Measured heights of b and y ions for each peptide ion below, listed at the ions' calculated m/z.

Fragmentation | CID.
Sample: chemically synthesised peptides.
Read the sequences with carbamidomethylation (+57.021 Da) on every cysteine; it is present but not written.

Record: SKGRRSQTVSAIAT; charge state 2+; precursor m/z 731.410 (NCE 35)
429.257 ... 700 b4,
451.252 ... 300 b8++,
500.786 ... 800 b9++,
544.302 ... 1100 b10++,
561.324 ... 100 y6,
579.821 ... 3601 b11++,
585.358 ... 1000 b5,
595.336 ... 400 y11++,
623.847 ... 1500 y12++,
636.363 ... 4500 b12++,
662.372 ... 100 y7,
672.390 ... 10000 b6,
687.894 ... 700 y13++,
800.449 ... 200 b7,
1033.564 ... 900 y10

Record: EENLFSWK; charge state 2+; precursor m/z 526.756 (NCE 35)
259.092 ... 100 b2,
333.192 ... 900 y2,
397.713 ... 300 y6++,
420.224 ... 6099 y3,
486.219 ... 200 b4,
567.293 ... 10000 y4,
633.288 ... 100 b5,
680.377 ... 600 y5,
794.420 ... 900 y6

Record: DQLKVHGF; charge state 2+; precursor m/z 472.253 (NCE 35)
166.086 ... 2896 y1,
223.108 ... 3420 y2,
244.093 ... 8159 b2,
294.169 ... 789 y5++,
350.711 ... 526 y6++,
357.177 ... 2368 b3,
360.167 ... 2896 y3,
361.203 ... 3948 b6++,
389.714 ... 6577 b7++,
414.740 ... 5000 y7++,
459.235 ... 3420 y4,
485.272 ... 263 b4,
584.340 ... 1578 b5,
587.330 ... 6577 y5,
700.414 ... 10000 y6,
721.399 ... 4736 b6,
778.421 ... 1316 b7

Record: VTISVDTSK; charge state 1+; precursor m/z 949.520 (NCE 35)
335.193 ... 3301 y3,
401.239 ... 700 b4,
450.219 ... 6401 y4,
500.308 ... 600 b5,
549.288 ... 3501 y5,
615.335 ... 1600 b6,
636.320 ... 10000 y6,
716.383 ... 1500 b7,
749.404 ... 5498 y7,
803.415 ... 900 b8,
850.452 ... 1100 y8

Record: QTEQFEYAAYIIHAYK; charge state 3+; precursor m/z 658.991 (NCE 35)
259.640 ... 135 y4++,
310.176 ... 676 y2,
359.156 ... 540 b3,
372.724 ... 676 y6++,
381.213 ... 1351 y3,
454.255 ... 2703 y7++,
489.774 ... 3108 y8++,
518.272 ... 2297 y4,
525.293 ... 3108 y9++,
606.824 ... 4729 y10++,
631.356 ... 3918 y5,
634.283 ... 135 b5,
671.346 ... 4324 y11++,
744.440 ... 10000 y6,
763.326 ... 135 b6,
808.909 ... 5269 y13++,
833.399 ... 270 b14++,
873.430 ... 3513 y14++,
907.504 ... 4460 y7,
914.931 ... 405 b15++,
923.954 ... 540 y15++,
978.541 ... 1757 y8,
1049.578 ... 540 y9,
1068.463 ... 270 b9,
1212.641 ... 270 y10

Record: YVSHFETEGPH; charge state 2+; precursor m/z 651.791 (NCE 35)
253.130 ... 800 y2,
263.139 ... 400 b2,
310.151 ... 1000 y3,
350.171 ... 200 b3,
382.174 ... 300 b6++,
408.680 ... 200 y7++,
439.194 ... 500 y4,
477.209 ... 2200 y8++,
487.230 ... 800 b4,
497.219 ... 300 b8++,
520.725 ... 10000 y9++,
525.730 ... 200 b9++,
540.241 ... 1400 y5,
570.259 ... 800 y10++,
574.256 ... 300 b10++,
634.298 ... 3301 b5,
669.284 ... 1300 y6,
763.341 ... 1000 b6,
816.352 ... 4800 y7,
864.389 ... 500 b7,
953.411 ... 1100 y8,
993.431 ... 1300 b8,
1040.443 ... 3000 y9,
1050.453 ... 800 b9,
1147.505 ... 600 b10

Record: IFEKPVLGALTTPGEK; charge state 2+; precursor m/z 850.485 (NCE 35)
261.160 ... 200 b2,
390.202 ... 600 b3,
408.727 ... 100 y8++,
430.230 ... 1100 y4,
518.297 ... 300 b4,
531.277 ... 300 y5,
591.840 ... 200 y12++,
615.350 ... 200 b5,
632.325 ... 500 y6,
655.888 ... 1300 y13++,
714.419 ... 600 b6,
720.409 ... 900 y14++,
745.409 ... 700 y7,
793.943 ... 900 y15++,
816.446 ... 600 y8,
827.503 ... 1500 b7,
873.468 ... 1700 y9,
884.524 ... 400 b8,
955.561 ... 400 b9,
986.552 ... 600 y10,
1068.645 ... 500 b10,
1085.620 ... 300 y11,
1169.693 ... 400 b11,
1182.673 ... 10000 y12,
1270.741 ... 1100 b12,
1310.768 ... 200 y13,
1439.810 ... 200 y14,
1553.857 ... 200 b15

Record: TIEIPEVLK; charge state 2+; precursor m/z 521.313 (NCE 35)
215.139 ... 3501 b2,
260.197 ... 200 y2,
344.182 ... 300 b3,
359.265 ... 100 y3,
414.247 ... 2700 y7++,
457.266 ... 1801 b4,
488.308 ... 200 y4,
585.361 ... 4500 y5,
782.429 ... 200 b7,
827.487 ... 10000 y7,
895.513 ... 200 b8

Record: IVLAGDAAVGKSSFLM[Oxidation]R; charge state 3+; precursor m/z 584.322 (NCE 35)
213.160 ... 900 b2,
326.244 ... 300 b3,
378.689 ... 200 y6++,
397.281 ... 300 b4,
541.814 ... 100 b12++,
556.300 ... 300 y10++,
569.329 ... 300 b6,
649.332 ... 200 y12++,
669.339 ... 100 y5,
677.843 ... 1500 y13++,
713.361 ... 1700 y14++,
756.371 ... 300 y6,
769.903 ... 10000 y15++,
788.924 ... 100 b16++,
819.438 ... 300 y16++

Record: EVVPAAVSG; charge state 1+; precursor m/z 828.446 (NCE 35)
328.187 ... 100 b3,
496.277 ... 300 b5,
501.267 ... 9702 y6,
567.314 ... 3999 b6,
600.335 ... 1100 y7,
666.382 ... 10000 b7,
753.414 ... 3601 b8

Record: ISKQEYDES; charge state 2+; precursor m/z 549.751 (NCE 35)
201.123 ... 1000 b2,
235.092 ... 900 y2,
329.218 ... 400 b3,
350.119 ... 900 y3,
375.195 ... 100 b6++,
432.709 ... 1899 b7++,
449.693 ... 400 y7++,
457.277 ... 1500 b4,
493.209 ... 600 y8++,
497.230 ... 10000 b8++,
513.183 ... 2400 y4,
586.320 ... 3301 b5,
642.225 ... 700 y5,
749.383 ... 4600 b6,
770.284 ... 1000 y6,
864.410 ... 4700 b7,
898.379 ... 4500 y7,
985.411 ... 3401 y8,
993.452 ... 1200 b8

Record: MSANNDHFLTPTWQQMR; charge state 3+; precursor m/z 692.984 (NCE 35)
219.080 ... 200 b2,
281.642 ... 100 y4++,
290.117 ... 200 b3,
306.159 ... 400 y2,
374.682 ... 400 y5++,
385.648 ... 300 b7++,
404.160 ... 300 b4,
425.205 ... 200 y6++,
434.218 ... 1200 y3,
459.182 ... 700 b8++,
473.732 ... 10000 y7++,
515.724 ... 1600 b9++,
518.203 ... 300 b5,
524.256 ... 3101 y8++,
562.277 ... 2800 y4,
566.248 ... 4399 b10++,
580.798 ... 900 y9++,
614.774 ... 2000 b11++,
633.230 ... 600 b6,
654.332 ... 700 y10++,
665.298 ... 3301 b12++,
722.861 ... 400 y11++,
748.356 ... 2900 y5,
758.338 ... 1300 b13++,
770.289 ... 900 b7,
780.375 ... 600 y12++,
822.367 ... 1100 b14++,
837.396 ... 1000 y13++,
849.404 ... 1200 y6,
886.396 ... 1400 b15++,
894.418 ... 2100 y14++,
917.357 ... 900 b8,
929.936 ... 3799 y15++,
946.456 ... 7500 y7,
951.917 ... 700 b16++,
973.452 ... 7798 y16++,
1030.441 ... 1899 b9,
1047.504 ... 1500 y8,
1131.489 ... 5200 b10,
1160.588 ... 200 y9,
1329.589 ... 200 b12

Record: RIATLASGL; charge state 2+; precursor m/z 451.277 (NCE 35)
132.102 ... 300 y1,
189.123 ... 1200 y2,
276.155 ... 2000 y3,
313.703 ... 300 b6++,
341.230 ... 400 b3,
347.193 ... 1000 y4,
357.219 ... 200 b7++,
385.730 ... 1000 b8++,
442.277 ... 10000 b4,
460.277 ... 200 y5,
555.361 ... 1300 b5,
561.324 ... 200 y6,
626.398 ... 3501 b6,
713.430 ... 2300 b7,
770.452 ... 2500 b8

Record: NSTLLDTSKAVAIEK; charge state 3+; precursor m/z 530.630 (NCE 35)
202.082 ... 800 b2,
276.155 ... 200 y2,
303.130 ... 200 b3,
379.742 ... 200 y7++,
389.239 ... 100 y3,
416.214 ... 300 b4,
423.258 ... 100 y8++,
460.277 ... 400 y4,
473.782 ... 1801 y9++,
480.753 ... 400 b9++,
516.272 ... 700 b10++,
559.345 ... 200 y5,
565.806 ... 100 b11++,
587.838 ... 3601 y11++,
601.325 ... 200 b12++,
630.382 ... 600 y6,
644.325 ... 6001 b6,
657.867 ... 200 b13++,
694.903 ... 10000 y13++,
738.419 ... 1500 y14++,
758.477 ... 200 y7